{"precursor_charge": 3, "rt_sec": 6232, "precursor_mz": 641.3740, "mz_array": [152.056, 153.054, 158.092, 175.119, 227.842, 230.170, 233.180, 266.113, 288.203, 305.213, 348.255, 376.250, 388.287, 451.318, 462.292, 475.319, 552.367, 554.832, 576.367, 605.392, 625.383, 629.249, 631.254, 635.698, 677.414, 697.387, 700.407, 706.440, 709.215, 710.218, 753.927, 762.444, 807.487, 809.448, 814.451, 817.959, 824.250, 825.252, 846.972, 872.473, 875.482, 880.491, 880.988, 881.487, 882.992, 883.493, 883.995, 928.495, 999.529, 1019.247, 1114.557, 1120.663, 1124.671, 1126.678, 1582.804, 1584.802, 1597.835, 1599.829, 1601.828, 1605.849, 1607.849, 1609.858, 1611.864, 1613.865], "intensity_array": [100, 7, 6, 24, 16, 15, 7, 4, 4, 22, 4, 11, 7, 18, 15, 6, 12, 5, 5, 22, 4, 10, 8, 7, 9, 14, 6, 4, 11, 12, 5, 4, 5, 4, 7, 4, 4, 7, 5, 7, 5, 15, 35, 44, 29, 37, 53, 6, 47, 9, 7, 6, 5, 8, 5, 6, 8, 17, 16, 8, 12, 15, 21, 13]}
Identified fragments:
175.119: y1
288.203: y2
700.407: y6
814.451: y7
928.495: y8
999.529: y9
1114.557: y10
376.250: b1
462.292: b3 2+
554.832: b5 2+
697.387: b8 2+
753.927: b9 2+
817.959: b10 2+
158.092: y1-NH3
809.448: b10-NH3 2+
348.255: a1
635.698: precursor-NH3 3+
305.213: whole tag
Best candidate: (tmtpro)-AK(tmtpro)DANNGNLQLR (0.99)
Precursor error: +0.6 ppm; Share of listed intensity explained: 23%; Bonds covered: 10 of 11; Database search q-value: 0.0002; Measured neutral mass: 1921.100 Da; Residues the ladder does not order: G7-N8
Apparently also in the isolation window: (tmtpro)-AVTTPGK(tmtpro) [z=2] - y1 451.318, b2 475.319, b3 576.367, y3 605.392, b4 677.414, y4 706.440, y5 807.487

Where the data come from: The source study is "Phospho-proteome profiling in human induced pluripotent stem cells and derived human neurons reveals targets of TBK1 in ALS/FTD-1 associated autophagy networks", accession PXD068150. Sample origin: Homo sapiens. Conditions of this sample: method: TMTpro 18-plex, Orbitrap HCD MS2. Proteolysis: trypsin. Fragmentation method: HCD.